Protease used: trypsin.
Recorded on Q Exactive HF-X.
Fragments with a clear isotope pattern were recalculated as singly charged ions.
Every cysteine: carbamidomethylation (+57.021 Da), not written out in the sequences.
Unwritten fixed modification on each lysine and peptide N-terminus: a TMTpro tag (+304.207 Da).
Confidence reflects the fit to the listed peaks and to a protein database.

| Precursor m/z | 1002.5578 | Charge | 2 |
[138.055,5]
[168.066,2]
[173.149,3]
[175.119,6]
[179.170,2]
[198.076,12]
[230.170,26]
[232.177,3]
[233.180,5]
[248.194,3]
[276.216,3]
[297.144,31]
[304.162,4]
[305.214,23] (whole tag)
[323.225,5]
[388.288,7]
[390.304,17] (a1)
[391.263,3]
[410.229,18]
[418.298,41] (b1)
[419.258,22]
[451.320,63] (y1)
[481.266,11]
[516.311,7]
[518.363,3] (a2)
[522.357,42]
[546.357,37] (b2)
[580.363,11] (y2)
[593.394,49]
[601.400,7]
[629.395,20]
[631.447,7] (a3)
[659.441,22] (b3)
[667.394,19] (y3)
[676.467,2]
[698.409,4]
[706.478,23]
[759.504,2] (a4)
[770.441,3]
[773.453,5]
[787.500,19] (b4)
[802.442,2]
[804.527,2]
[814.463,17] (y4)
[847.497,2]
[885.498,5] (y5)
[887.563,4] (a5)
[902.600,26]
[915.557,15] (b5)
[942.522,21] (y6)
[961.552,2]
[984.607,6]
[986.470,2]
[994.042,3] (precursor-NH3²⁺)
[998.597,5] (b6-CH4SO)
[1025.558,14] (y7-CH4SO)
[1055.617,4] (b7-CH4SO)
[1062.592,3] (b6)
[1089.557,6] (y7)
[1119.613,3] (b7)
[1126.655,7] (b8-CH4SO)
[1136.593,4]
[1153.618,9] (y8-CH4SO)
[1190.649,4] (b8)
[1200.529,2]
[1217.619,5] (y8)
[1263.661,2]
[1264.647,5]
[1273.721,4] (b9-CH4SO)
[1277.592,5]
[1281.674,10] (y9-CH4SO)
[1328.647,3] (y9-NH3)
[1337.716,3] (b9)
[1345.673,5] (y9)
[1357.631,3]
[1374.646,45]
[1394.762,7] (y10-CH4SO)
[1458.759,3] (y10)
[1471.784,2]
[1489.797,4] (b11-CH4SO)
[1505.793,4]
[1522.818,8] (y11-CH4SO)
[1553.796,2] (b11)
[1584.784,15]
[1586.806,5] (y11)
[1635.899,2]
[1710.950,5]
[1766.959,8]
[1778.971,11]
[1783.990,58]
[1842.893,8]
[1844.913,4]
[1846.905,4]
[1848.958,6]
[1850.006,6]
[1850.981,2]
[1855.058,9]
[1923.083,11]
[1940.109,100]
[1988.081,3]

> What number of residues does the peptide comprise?
12 residues.

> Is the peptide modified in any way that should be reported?
Yes. Mods: oxidation on M6.

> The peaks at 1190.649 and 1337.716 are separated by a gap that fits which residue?
The spacing comes out at 147.067. That corresponds to phenylalanine (F), residue mass 147.068.

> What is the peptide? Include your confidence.
* IQIQQM(+15.99)GAFSEK - 99%

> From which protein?
LOW QUALITY PROTEIN: coiled-coil domain-containing protein 141 (CCDC141, A0A9F2N2T5), residues 941 to 952.

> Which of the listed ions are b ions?
b1, b2, b3, b4, b5, b6, b7, b8, b9 and b11.

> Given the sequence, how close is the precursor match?
A theoretical m/z of 1002.5576 puts the error at +0.2 ppm.

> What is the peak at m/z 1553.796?
What appears at m/z 1553.796 is b11, namely the first 11 residues (IQIQQMGAFSE), charge 1+.